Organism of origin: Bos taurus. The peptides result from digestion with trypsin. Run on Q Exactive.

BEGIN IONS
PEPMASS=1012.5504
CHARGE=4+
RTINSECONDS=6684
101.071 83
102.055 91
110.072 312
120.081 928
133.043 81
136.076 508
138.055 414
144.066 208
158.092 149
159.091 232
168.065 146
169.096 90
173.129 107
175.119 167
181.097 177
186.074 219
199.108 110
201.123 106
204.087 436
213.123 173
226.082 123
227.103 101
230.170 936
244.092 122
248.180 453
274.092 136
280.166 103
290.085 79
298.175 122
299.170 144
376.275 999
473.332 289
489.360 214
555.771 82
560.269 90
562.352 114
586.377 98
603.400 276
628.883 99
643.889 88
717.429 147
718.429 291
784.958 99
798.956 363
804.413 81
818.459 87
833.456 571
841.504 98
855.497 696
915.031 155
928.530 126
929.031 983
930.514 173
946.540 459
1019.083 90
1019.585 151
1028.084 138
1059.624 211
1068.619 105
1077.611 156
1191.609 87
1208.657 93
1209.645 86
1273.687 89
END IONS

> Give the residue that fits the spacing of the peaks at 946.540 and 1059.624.
The interval measures 113.084 and matches leucine or isoleucine (L/I), residue mass 113.084.

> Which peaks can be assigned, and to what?
  102.06 imm(E)
  120.08 imm(F)
  136.08 imm(Y)
  173.13 internal-TV-CO
  181.10 internal-PT-H2O
  199.11 internal-PT
  201.12 internal-TV
  226.08 internal-EN-H2O
  230.17 cleaved tag
  244.09 internal-EN
  280.17 internal-PTV-H2O
  298.18 internal-PTV
  376.28 y1
  489.36 y2
  560.27 internal-PTVFD
  586.38 b3
  603.40 y3
  643.89 b7 2+
  717.43 b8 2+
  718.43 y4
  798.96 b9 2+
  833.46 y5
  855.50 b10 2+
  928.53 y6-H2O
  929.03 b11 2+
  946.54 y6
  1019.08 b13-H2O 2+
  1019.59 b13-H2O 2+ isotope
  1028.08 b13 2+
  1059.62 y7
  1068.62 b14-H2O 2+
  1077.61 b14 2+
  1208.66 b16 2+

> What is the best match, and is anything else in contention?
LK[+229.1629]DVDK[+229.1629]EFYLFPTVFDENESLLLDDNIK[+229.1629]
Match confidence: near certain